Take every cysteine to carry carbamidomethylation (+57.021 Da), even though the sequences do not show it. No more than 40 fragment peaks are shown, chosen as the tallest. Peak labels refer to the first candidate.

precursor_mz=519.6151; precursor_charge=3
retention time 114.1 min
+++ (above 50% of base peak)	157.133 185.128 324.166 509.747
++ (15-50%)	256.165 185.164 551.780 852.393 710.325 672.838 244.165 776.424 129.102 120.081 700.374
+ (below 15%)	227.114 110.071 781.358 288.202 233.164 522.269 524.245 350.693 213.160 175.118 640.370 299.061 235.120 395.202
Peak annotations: 175.118: y1 +R | 288.202: y2 +L | 700.374: y5 +PWE | 350.693: y5²⁺ | 551.780: y9²⁺ | 672.838: y11²⁺ +LE | 213.160: b2 +IV | 185.164: a2 | 110.071: imm(H)
Plausible peptides:
* IVLEHGAHPWELR, good
Formula: C72H109N21O18; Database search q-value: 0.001; Source protein: JmjC domain-containing protein (PP_4017, Q88FR6); Species: Pseudomonas putida; Observed mass: 1555.823 Da; Order taken from the database: I1-V2, L3-E4, H5-H8, P9-E11
Looks chimeric with: ALAAWEAPHA/2 at m/z 518.76, with 185.128: b2 | 227.114: y2 | 256.165: b3 | 324.166: y3 | 395.202: y4 | 524.245: y5 | 710.325: y6 | 781.358: y7 | 852.393: y8

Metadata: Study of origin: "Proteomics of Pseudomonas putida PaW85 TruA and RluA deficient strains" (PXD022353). The sample analysed here came from Pseudomonas putida KT2440. Sample conditions: strain: PaW85 (KT2440 isogenic); material: whole cells; genotype: wild type; medium: M9 glucose + casamino acids; time: mid-log phase. Digestion enzyme: trypsin. Instrument = LTQ Orbitrap XL.